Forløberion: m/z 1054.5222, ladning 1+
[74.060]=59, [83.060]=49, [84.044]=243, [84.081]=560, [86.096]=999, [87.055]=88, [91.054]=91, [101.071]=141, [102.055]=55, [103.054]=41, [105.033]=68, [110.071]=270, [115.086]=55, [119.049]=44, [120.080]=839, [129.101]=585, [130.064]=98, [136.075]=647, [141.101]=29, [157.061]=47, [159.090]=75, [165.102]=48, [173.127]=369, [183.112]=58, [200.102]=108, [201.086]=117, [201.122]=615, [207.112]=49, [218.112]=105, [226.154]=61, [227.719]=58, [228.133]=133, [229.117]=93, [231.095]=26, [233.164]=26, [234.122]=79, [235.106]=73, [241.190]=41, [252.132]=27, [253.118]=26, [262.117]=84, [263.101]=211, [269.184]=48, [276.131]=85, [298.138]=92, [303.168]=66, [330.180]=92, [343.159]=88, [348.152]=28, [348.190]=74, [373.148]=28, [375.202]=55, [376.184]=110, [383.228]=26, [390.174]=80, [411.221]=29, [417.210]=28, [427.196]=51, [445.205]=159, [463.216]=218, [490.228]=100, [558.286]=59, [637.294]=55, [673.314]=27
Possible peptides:
- SLFDLNFQA (98%)
Modified residues: none; Theoretical neutral mass: 1053.5131 Da; Bond coverage: 4 of 8; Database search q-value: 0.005; Taxon: Homo sapiens; Neutral mass: 1053.515 Da; Stretches of unproven order: S1-L2, L5-F7, Q8-A9
Fragment assignments: 84.044 -> imm(Q-NH3), 86.096 -> imm(L/I), 87.055 -> imm(N), 101.071 -> imm(Q), 120.080 -> imm(F), 173.127 -> a2, 200.102 -> y2-H2O, 201.122 -> b2, 218.112 -> y2, 343.159 -> int(DLN), 348.190 -> b3, 375.202 -> int(LNF), 376.184 -> int(LFD), 390.174 -> int(NFQ), 445.205 -> b4-H2O, 463.216 -> b4, 490.228 -> int(FDLN), 558.286 -> b5-H2O, 673.314 -> b6-NH3

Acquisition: Organism: Homo sapiens. These peptides were analyzed without prior protease digestion. The spectra were recorded on Q Exactive.